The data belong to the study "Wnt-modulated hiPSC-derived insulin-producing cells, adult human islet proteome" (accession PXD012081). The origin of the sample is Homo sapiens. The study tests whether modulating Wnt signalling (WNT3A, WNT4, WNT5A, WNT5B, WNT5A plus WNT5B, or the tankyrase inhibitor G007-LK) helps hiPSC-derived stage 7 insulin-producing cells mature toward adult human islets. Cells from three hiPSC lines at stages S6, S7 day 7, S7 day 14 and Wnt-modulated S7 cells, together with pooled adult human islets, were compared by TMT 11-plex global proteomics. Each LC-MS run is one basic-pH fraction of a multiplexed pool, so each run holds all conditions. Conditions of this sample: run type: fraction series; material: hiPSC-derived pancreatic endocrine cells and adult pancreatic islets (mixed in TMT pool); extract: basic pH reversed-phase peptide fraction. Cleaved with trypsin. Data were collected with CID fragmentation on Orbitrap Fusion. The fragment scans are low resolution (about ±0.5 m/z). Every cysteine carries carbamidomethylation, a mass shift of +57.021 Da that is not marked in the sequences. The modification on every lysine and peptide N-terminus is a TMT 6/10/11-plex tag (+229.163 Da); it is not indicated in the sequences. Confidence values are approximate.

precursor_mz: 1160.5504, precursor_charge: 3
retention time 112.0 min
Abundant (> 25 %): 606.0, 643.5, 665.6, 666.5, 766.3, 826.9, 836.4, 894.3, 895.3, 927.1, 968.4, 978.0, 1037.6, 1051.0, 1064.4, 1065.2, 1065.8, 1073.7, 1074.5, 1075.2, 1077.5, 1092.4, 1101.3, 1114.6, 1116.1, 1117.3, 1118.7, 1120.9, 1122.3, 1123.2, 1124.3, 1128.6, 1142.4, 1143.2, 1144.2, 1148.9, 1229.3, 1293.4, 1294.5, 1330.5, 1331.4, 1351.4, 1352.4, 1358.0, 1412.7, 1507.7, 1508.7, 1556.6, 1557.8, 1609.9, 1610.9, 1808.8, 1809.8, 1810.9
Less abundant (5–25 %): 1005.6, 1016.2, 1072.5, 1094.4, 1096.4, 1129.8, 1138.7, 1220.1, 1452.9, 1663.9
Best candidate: SASACSTPTHTPQDSLTGVGGDVQEAFAQSSR at M+1
How sure: 80%
Alternatives: SASACSTPTHTPQ[+0.9840]DSLTGVGGDVQEAFAQSSR, probability 5%
The extra dalton could be deamidation or an isotope peak.
Source protein: Dystrobrevin alpha (DTNA, Q9Y4J8)
Residues: 579-610
Species: Homo sapiens
Observed mass: 3478.629 Da (M+1 peak)
What each peak is, assuming the first: 766.3 [y7], 895.3 [y8], 1294.5 [y12], 1351.4 [y13], 1507.7 [y15], 1808.8 [y18], 1075.2 [y21²⁺], 1293.4 [y25²⁺], 894.3 [b7], 1092.4 [b9], 1229.3 [b10], 1330.5 [b11], 665.6 [b11²⁺], 1064.4 [b19²⁺], 1352.4 [y13 M+1], 1809.8 [y18 M+1]